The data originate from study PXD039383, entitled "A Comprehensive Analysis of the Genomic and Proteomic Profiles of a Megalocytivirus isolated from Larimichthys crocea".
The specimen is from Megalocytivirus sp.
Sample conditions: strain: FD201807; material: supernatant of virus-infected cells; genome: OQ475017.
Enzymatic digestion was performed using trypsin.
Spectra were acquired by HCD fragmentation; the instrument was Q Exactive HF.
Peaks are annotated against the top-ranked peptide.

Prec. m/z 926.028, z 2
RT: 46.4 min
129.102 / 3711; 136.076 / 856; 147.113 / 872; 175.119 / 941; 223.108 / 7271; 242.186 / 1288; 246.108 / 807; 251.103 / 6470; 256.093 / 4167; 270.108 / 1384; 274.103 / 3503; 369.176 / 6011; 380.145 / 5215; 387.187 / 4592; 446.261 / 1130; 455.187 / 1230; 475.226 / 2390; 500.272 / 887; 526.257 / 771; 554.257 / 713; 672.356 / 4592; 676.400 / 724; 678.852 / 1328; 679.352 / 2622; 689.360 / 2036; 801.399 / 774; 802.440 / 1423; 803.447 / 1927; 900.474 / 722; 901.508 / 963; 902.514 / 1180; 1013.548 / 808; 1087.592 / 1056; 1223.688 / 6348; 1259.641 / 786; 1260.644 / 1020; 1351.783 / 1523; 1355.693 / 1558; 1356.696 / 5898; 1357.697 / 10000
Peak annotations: 147.113 -> y1 | 446.261 -> y4 | 672.356 -> y6 | 801.399 -> y7 | 900.474 -> y8 | 1013.548 -> y9 | 1223.688 -> y11 | 1351.783 -> y12 | 676.400 -> y12++ | 274.103 -> b2 | 387.187 -> b3 | 500.272 -> b4 | 129.102 -> y1-H2O | 256.093 -> b2-H2O | 369.176 -> b3-H2O | 246.108 -> a2
Best hit: [Carbamidomethyl]-DTIIKPLLVEPEGLEK
Probability: 35%
Could also be: D[Carbamidomethyl]TIIKPLLVEPEGLEK (confidence 35%); something unlisted (confidence 30%)
Same sequence; the site is what is uncertain.
Neutral mass: 1850.041 Da